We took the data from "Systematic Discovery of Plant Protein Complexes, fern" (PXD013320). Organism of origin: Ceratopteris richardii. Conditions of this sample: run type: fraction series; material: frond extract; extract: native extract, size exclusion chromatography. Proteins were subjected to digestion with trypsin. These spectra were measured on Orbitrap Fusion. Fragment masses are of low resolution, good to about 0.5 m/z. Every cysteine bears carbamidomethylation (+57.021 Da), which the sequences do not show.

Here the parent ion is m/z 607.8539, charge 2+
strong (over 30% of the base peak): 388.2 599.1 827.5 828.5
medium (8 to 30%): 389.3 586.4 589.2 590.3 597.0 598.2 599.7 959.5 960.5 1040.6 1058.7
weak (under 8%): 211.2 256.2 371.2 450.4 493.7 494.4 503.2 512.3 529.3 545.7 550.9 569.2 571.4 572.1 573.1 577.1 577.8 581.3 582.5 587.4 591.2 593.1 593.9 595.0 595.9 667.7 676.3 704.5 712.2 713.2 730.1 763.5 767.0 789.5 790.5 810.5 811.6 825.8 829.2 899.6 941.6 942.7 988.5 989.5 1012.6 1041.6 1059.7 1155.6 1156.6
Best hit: RVPVFLDGGVR (confidence 99%)
Formula: C55H91N17O14; Theoretical neutral mass: 1213.6931 Da; Intensity explained: 60%; Bonds covered: 6 of 10; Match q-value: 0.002; Neutral mass: 1213.693 Da; Cleavage: one end was not made by the enzyme
Peaks accounted for:
y4-NH3	371.2
y4	388.2
y4 13C	389.3
y5	503.2
b5-H2O	581.3
p-H2O++	599.1
y7	763.5
b7-NH3	810.5
b7-NH3 13C	811.6
b7	827.5
b7 13C	828.5
y9	959.5
y9 13C	960.5
a10	1012.6
b10	1040.6
y10	1058.7
y10 13C	1059.7